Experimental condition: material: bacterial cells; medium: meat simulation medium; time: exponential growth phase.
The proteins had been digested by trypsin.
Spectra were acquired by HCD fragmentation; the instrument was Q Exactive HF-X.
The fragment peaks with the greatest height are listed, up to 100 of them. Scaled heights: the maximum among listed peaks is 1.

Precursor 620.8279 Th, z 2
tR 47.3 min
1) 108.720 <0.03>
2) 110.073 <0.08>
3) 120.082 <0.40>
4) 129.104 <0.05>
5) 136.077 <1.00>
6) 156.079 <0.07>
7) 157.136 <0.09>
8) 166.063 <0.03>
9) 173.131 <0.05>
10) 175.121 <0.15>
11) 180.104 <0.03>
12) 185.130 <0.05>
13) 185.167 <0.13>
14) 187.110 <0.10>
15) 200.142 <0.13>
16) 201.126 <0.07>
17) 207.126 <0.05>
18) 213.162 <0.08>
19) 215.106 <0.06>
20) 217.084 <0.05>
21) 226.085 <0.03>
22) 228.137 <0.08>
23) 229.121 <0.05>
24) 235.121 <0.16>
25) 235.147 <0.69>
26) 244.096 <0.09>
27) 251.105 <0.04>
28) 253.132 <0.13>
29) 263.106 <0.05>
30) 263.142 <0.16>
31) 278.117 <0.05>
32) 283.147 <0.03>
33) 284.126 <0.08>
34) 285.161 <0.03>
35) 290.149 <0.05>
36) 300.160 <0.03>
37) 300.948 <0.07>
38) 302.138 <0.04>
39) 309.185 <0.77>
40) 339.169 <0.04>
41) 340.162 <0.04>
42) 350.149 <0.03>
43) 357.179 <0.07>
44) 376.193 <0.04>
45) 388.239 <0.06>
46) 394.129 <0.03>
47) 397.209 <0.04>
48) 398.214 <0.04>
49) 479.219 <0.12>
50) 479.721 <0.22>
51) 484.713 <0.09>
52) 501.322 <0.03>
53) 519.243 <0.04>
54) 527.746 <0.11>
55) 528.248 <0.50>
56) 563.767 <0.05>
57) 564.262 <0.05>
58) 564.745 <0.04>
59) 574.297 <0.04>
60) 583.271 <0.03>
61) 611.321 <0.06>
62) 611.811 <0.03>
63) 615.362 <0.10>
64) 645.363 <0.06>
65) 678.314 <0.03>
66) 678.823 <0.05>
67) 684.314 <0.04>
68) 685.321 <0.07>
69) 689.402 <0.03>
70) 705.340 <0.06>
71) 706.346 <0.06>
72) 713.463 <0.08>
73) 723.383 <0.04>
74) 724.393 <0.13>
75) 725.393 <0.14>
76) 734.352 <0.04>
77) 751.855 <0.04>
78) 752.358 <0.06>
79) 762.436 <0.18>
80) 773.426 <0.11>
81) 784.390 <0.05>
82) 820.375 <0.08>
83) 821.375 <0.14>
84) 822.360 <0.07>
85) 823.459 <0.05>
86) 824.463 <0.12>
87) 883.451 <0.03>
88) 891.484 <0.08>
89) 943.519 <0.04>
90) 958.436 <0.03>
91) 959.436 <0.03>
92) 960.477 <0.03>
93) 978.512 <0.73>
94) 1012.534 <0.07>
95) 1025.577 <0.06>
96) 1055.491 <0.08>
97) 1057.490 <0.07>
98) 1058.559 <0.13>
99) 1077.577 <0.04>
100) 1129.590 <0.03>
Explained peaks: 175.121 -> y(1), 388.239 -> y(3), 501.322 -> y(4), 615.362 -> y(5), 762.436 -> y(6), 891.484 -> y(7), 978.512 -> y(8), 1077.577 -> y(9), 263.142 -> b(2), 479.219 -> b(4), 235.147 -> a(2), 120.082 -> Imm-F, 136.077 -> Imm-Y
Peptide call: YVSEFNLNVR 99%
Error: +13.3 ppm | Backbone bonds with an ion: 8 of 9 | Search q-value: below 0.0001 | Precursor neutral mass: 1239.641 Da | Order taken from the database: N8-V9